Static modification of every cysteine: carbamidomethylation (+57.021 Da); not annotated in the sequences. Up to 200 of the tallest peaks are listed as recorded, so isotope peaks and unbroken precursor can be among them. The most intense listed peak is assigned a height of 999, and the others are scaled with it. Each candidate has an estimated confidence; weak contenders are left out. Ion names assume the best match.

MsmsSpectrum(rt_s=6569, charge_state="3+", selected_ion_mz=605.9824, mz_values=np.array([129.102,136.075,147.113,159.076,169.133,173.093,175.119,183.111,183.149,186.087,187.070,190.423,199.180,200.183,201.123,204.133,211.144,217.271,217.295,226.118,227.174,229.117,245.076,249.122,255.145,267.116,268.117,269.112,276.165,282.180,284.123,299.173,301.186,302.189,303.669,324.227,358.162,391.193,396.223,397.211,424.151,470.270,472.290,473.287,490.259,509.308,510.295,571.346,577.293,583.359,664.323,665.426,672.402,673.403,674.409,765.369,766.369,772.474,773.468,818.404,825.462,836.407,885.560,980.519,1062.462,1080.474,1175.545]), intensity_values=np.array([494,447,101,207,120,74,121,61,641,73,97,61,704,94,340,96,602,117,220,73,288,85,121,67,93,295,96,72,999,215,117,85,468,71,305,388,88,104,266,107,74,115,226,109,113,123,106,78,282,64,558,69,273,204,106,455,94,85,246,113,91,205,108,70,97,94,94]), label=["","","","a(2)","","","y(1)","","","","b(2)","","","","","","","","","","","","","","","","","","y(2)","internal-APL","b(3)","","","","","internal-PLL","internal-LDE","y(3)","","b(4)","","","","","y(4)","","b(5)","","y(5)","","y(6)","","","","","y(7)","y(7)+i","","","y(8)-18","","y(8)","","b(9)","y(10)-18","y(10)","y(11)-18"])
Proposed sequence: DAPLLILDEATSSVDTR [99%]
Modifications: none; Calculated mass: 1814.9262 Da; Precursor mass error: -0.4 ppm; Cleavages seen: 13 of 16; Protein match: ABC transporter ATP-binding protein (IGS65_003580, A0AAX1K4F0); Protein positions: 497-513; Order not fixed by the main ion series: D1-A2, D8-E9

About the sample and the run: The biological source of the sample is Streptococcus mutans serotype C. Experimental condition: material: cytoplasmic membrane; medium: Terleckyj defined medium; genotype: wild type. Protein cleavage by trypsin. The experiment used Q Exactive HF as its mass spectrometer.